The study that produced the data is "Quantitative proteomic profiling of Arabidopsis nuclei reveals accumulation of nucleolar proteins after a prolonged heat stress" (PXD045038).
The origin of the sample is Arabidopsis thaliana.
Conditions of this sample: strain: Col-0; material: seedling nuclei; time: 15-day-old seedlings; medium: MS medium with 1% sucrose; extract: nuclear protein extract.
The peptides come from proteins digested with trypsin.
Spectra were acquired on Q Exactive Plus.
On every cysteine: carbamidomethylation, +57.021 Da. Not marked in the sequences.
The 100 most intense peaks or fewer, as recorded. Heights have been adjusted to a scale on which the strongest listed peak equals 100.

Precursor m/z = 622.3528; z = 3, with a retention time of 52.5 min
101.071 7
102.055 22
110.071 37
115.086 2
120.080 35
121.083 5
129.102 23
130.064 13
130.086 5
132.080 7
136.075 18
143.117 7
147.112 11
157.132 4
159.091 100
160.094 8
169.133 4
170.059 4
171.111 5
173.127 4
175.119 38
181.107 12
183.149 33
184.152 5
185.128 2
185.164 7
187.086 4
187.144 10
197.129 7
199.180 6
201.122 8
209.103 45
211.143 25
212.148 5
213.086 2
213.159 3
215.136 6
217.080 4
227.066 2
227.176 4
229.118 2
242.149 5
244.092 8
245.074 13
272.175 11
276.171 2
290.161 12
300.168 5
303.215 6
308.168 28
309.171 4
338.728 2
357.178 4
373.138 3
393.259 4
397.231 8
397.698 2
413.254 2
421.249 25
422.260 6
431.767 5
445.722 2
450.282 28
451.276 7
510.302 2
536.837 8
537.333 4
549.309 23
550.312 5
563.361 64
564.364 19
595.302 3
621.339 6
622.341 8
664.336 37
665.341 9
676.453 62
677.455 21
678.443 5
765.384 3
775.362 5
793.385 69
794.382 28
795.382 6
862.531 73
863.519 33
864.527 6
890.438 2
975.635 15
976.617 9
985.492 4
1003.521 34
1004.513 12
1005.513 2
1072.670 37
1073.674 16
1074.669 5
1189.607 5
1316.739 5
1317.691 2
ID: HAVIQDEPLWIIFKR, 99%
Modified residues: none
Error: +0.3 ppm
Bonds covered: 13 of 14
Precursor neutral mass: 1864.037 Da
Residues whose order the peaks leave open: H1-A2
Ions assigned: immonium Q (101.071) | immonium E (102.055) | immonium H (110.071) | immonium F (120.080) | immonium F isotope (121.083) | internal AV-CO (143.117) | immonium W (159.091) | immonium W isotope (160.094) | internal AV (171.111) | y1+ (175.119) | a2+ (181.107) | internal PL-CO (183.149) | internal PL-CO isotope (184.152) | internal VI-CO (185.164) | internal II-CO (199.180) | b2+ (209.103) | internal PL (211.143) | internal PL isotope (212.148) | internal VI (213.159) | internal II (227.176) | internal IQ (242.149) | internal QD (244.092) | internal LW-CO (272.175) | internal FK (276.171) | b3-H2O+ (290.161) | internal LW (300.168) | y2+ (303.215) | b3+ (308.168) | b3+ isotope (309.171) | y5++ (338.728) | internal IQD (357.178) | internal QDE (373.138) | a4+ (393.259) | internal LWI (413.254) | b4+ (421.249) | y6++ (431.767) | b8++ (445.722) | y3+ (450.282) | y8++ (536.837) | b5+ (549.309) | b5+ isotope (550.312) | y4+ (563.361) | y4+ isotope (564.364) | b10++ (595.302) | b6+ (664.336) | b6+ isotope (665.341) | y5+ (676.453) | y5+ isotope (677.455) | a7+ (765.384) | b7-H2O+ (775.362) | b7+ (793.385) | b7+ isotope (794.382) | b7+ 2nd isotope (795.382) | y6+ (862.531) | b8+ (890.438) | b9-H2O+ (985.492) | b9+ (1003.521) | y8+ (1072.670) | y8+ isotope (1073.674) | y8+ 2nd isotope (1074.669) | b10+ (1189.607) | y10+ (1316.739)